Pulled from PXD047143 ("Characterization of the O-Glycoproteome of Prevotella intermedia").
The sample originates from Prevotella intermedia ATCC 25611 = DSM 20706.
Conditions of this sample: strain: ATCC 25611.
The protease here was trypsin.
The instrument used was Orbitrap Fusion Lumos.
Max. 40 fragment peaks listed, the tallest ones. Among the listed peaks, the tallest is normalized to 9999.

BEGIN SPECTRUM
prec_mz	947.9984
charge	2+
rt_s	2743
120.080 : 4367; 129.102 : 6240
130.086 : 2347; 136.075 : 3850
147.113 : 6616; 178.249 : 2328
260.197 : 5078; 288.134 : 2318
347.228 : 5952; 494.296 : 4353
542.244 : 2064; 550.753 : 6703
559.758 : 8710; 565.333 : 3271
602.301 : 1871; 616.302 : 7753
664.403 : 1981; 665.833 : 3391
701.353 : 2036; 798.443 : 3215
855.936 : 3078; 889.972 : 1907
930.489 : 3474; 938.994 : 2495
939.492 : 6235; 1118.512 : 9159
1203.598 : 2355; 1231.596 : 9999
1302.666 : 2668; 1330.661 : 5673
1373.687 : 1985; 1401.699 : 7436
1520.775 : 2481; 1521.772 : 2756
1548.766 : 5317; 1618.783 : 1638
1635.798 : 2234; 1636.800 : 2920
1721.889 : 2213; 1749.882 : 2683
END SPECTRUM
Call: (ac)-QETRPYETAIVAFSLK (confidence 0.70)
Observed mass: 1893.982 Da
Fragment ions:
- 120.080: imm(F)
- 129.102: y1-H2O
- 130.086: y1-NH3
- 136.075: imm(Y)
- 147.113: y1
- 260.197: y2
- 347.228: y3
- 494.296: y4
- 550.753: b9-H2O^2
- 559.758: b9^2
- 565.333: y5
- 616.302: b10^2
- 664.403: y6
- 665.833: b11^2
- 701.353: b12^2
- 798.443: y14^2
- 938.994: p-H2O^2
- 939.492: p-NH3^2
- 1118.512: b9
- 1203.598: a10
- 1231.596: b10
- 1302.666: a11
- 1330.661: b11
- 1401.699: b12
- 1520.775: a13
- 1521.772: a13 M+1
- 1548.766: b13
- 1618.783: b14-NH3
- 1635.798: b14
- 1636.800: b14 M+1